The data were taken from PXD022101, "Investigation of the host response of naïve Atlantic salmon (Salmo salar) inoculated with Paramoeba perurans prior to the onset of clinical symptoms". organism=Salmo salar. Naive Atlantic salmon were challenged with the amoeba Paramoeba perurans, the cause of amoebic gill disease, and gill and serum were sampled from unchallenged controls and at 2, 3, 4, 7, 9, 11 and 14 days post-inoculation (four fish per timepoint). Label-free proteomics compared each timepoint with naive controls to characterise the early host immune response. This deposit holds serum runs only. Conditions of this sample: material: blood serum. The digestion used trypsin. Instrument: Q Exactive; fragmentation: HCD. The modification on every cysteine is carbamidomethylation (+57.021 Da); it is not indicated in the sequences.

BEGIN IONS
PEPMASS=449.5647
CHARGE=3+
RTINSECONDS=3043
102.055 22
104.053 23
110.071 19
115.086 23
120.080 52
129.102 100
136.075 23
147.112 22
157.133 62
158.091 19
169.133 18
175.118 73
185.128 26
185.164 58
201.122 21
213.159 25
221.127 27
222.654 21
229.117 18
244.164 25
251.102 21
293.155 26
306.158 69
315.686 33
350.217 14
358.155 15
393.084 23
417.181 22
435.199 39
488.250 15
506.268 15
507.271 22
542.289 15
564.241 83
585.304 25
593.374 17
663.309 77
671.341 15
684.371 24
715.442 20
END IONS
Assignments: 102.055 -> E immonium, 104.053 -> M immonium, 158.091 -> y1-NH3, 175.118 -> y1, 293.155 -> b5 2+, 306.158 -> y2, 435.199 -> y3, 488.250 -> b4, 564.241 -> y4, 585.304 -> b5, 663.309 -> y5, 684.371 -> b6
Possible peptides:
1. VKMEPVVEEMR	0.98
Mods: none
Elemental formula: C57H99N15O18S2
Error: -0.8 ppm
Intensity explained: 39%
Backbone bonds with an ion: 7 of 10
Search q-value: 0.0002
Taxon: Salmo salar
Precursor neutral mass: 1345.672 Da